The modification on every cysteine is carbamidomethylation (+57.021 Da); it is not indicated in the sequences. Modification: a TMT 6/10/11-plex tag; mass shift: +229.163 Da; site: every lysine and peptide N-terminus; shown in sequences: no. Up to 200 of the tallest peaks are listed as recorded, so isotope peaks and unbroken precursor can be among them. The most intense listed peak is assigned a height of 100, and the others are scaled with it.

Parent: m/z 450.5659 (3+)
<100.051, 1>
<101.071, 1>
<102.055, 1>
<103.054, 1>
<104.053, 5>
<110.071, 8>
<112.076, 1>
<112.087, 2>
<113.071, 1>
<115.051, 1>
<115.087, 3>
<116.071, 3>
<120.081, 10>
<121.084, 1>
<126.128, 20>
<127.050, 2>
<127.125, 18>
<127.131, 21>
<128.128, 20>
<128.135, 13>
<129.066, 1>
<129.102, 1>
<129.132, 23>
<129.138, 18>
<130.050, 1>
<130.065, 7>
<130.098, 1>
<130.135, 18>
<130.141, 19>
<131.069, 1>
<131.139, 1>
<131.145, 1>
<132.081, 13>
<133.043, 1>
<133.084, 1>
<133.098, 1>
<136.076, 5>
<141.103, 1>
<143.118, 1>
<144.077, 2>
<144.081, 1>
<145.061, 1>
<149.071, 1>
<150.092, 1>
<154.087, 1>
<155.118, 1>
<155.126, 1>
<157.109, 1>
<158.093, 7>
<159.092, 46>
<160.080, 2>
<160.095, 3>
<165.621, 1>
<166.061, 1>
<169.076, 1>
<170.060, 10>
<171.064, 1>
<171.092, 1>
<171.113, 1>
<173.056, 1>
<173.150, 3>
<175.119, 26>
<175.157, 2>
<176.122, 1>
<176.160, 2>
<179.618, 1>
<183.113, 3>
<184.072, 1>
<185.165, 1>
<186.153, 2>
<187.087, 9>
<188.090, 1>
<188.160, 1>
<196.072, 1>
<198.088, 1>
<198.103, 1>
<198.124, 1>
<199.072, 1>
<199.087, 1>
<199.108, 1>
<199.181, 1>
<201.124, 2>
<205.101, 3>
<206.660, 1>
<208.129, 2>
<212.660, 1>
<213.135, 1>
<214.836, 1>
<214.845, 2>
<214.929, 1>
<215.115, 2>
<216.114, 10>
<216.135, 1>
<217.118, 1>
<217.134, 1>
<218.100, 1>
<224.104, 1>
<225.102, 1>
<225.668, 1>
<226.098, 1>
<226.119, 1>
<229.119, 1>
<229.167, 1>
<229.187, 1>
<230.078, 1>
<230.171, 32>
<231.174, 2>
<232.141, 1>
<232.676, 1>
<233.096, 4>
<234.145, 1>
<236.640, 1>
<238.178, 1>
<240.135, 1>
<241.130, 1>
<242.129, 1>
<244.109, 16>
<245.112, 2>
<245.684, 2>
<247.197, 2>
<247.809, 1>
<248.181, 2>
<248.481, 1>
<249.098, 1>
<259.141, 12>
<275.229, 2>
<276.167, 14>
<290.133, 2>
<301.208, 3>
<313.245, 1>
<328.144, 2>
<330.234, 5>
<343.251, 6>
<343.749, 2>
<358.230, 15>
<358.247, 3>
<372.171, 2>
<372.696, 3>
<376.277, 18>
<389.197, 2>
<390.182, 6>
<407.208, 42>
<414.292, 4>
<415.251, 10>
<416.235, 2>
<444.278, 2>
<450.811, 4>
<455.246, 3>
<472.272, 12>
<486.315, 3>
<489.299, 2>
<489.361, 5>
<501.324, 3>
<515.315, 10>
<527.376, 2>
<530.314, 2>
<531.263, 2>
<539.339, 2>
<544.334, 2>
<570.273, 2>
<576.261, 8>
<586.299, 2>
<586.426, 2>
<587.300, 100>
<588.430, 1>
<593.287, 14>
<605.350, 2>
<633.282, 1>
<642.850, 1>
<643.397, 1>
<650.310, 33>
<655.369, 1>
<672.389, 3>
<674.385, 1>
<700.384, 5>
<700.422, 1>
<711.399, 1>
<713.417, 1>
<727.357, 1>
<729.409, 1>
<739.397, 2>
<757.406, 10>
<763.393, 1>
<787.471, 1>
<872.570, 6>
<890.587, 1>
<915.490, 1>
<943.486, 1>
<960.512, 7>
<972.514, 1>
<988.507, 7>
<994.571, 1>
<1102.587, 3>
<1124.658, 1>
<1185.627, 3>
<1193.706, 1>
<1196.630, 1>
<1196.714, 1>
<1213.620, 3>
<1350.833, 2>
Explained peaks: 587.300 -> b(4); 159.092 -> immonium W; 407.208 -> y(3); 650.310 -> y(5); 230.171 -> cleaved tag; 175.119 -> y(1); 129.132 -> reporter ion; 127.131 -> reporter ion; 128.128 -> reporter ion; 126.128 -> reporter ion; 130.141 -> reporter ion; 127.125 -> reporter ion; 130.135 -> reporter ion; 129.138 -> reporter ion; 244.109 -> internal GW; 358.230 -> b(1); 276.167 -> y(2); 593.287 -> y(4); 128.135 -> reporter ion; 472.272 -> b(3); 259.141 -> y(2)-NH3; 757.406 -> b(6); 216.114 -> internal GW-CO; 415.251 -> b(2); 576.261 -> y(4)-NH3; 158.093 -> y(1)-NH3; 390.182 -> y(3)-NH3; 330.234 -> a(1); 700.384 -> b(5); 104.053 -> immonium M; 233.096 -> internal MT; 160.095 -> immonium W 13C; 455.246 -> b(3)-NH3; 672.389 -> a(5); 205.101 -> internal MT-CO; 201.124 -> internal DL-CO; 112.087 -> immonium R-NH3; 444.278 -> a(3); 389.197 -> y(3)-H2O; 245.112 -> internal GW 13C; 231.174 -> cleaved tag 13C; 739.397 -> b(6)-H2O; 570.273 -> b(4)-NH3; 176.122 -> y(1) 13C; 101.071 -> immonium Q; 633.282 -> y(5)-NH3; 217.118 -> internal GW-CO 13C; 157.109 -> y(1)-H2O; 729.409 -> a(6); 230.078 -> internal GGD; 173.056 -> internal GD; 763.393 -> y(6); 131.139 -> reporter ion; 143.118 -> internal LG-CO; 131.145 -> reporter ion; 229.119 -> internal DL; 145.061 -> internal GD-CO; 115.051 -> internal GG; 171.113 -> internal LG; 915.490 -> a(7); 943.486 -> b(7)
Best hit: QGGDLGWMTR [99%]
Formula: C55[13C]4H93N16[15N]O17S
Calculated mass: 1348.6761 Da
Share of listed intensity explained: 70%
Backbone bonds with an ion: 9 of 9
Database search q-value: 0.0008
Protein: Peptidyl-prolyl cis-trans isomerase NIMA-interacting 4 (PIN4, Q9Y237)
Neutral mass: 1348.676 Da

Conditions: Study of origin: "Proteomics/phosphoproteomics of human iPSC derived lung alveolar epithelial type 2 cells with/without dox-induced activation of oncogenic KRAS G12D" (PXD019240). The sample was taken from Homo sapiens. Proteolytic enzyme: trypsin. The measurements were made on Q Exactive HF-X. Fragment peaks have been charge-reduced to 1+ wherever their charge could be determined.